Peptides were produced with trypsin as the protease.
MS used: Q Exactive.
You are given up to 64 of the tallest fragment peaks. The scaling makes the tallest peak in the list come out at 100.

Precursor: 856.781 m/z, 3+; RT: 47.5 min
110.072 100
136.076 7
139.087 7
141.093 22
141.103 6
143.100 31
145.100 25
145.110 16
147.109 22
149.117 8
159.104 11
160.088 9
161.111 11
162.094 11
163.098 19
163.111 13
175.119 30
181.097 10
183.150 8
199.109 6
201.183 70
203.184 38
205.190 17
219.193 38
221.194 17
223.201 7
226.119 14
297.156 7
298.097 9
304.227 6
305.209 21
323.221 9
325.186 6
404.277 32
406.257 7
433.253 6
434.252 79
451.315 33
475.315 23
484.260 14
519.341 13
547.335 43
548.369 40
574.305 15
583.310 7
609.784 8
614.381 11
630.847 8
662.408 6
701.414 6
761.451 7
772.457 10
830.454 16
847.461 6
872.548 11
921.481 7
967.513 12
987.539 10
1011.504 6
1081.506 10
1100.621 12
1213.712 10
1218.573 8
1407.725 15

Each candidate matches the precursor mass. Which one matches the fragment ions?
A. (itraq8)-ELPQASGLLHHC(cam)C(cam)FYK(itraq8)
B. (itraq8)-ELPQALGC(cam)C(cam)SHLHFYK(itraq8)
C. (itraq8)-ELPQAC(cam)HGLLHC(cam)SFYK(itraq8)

A.

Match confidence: very strong
Fragment annotation:
451.315: y1
614.381: y2
761.451: y3
921.481: y4
1081.506: y5
1218.573: y6
609.784: y6 2+
1011.504: y14 2+
434.252: b1
547.335: b2
772.457: b4
987.539: b7
1100.621: b8
1213.712: b9
406.257: a1
519.341: a2
297.156: internal PQA
110.072: Imm-H
136.076: Imm-Y
Likely also present: (itraq8)-VAPEEHPTLLTEAPLNPK(itraq8), 3+, precursor 855.49. Ions: b2 475.315, y2 548.369, y3 662.408, b4 701.414, b5 830.454, y5 872.548, b6 967.513